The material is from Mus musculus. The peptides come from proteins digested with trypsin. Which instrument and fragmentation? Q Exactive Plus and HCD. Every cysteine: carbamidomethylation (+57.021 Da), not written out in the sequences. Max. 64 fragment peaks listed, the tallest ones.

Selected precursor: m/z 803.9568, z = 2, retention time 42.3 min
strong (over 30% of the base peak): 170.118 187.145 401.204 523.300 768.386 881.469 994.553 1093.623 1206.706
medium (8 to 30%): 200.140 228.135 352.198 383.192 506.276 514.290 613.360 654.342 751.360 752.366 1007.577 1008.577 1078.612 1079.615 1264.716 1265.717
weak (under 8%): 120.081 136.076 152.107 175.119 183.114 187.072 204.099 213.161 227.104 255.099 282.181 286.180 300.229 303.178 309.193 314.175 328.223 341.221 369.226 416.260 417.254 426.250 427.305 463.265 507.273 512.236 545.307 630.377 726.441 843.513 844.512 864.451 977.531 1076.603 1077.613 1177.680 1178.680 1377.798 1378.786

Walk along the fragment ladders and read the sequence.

The precursor sits at m/z 803.9568 with charge 2+, so the neutral mass is 1605.899 Da.

The y series goes from the C-terminus, and its starting value is water plus a proton (19.018):
y1 175.119: +156.101 = R
y3 369.226: +194.107 = tentatively P + P
y4 426.250: +57.024 = G
y5 523.300: +97.050 = P
y6 654.342: +131.042 = M
y7 768.386: +114.044 = N
y8 881.469: +113.083 = L/I
y9 994.553: +113.084 = L/I
y10 1093.623: +99.070 = V
y11 1206.706: +113.083 = L/I
Gap from the last y ion to MH+: 400.20 = a gap, not read here

b series (read from the N-terminus; start 1.007, a proton):
b 187.072: +186.065 = a gap that fits W, or A + D, or E + G (order open)
b 401.204: +214.132 = a gap that fits L/I + T (order open)
b 514.290: +113.086 = L/I
b 613.360: +99.070 = V
b 726.441: +113.081 = L/I

These singly charged ions give only part of the sequence: (186.065 Da)(214.132 Da)LVLLNMPG(194.107 Da)R. L stands for leucine or isoleucine, which have the same mass.

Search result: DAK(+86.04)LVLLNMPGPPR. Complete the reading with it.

186.065: DA, 186.064 by calculation
214.132: K(+86.04), 214.132 by calculation
194.107: PP, 194.106 by calculation
Whole peptide: calculated 1605.891 Da, measured 1605.899.

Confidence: fairly confident, 90%
Peak annotations: y1 175.12, b2 187.07, int LN-CO 200.14, int LV 213.16, int LN 228.14, int K(+86.04)L-CO 300.23, int K(+86.04)L 328.22, int LLN 341.22, y3-NH3 352.20, y3 369.23, b3-H2O 383.19, b3 401.20, y4 426.25, y5-NH3 506.28, b4 514.29, y5 523.30, b5 613.36, y6 654.34, b6 726.44, y7-NH3 751.36, y7 768.39, y8 881.47, y9-NH3 977.53, y9 994.55, y10-NH3 1076.60, y10 1093.62, y11 1206.71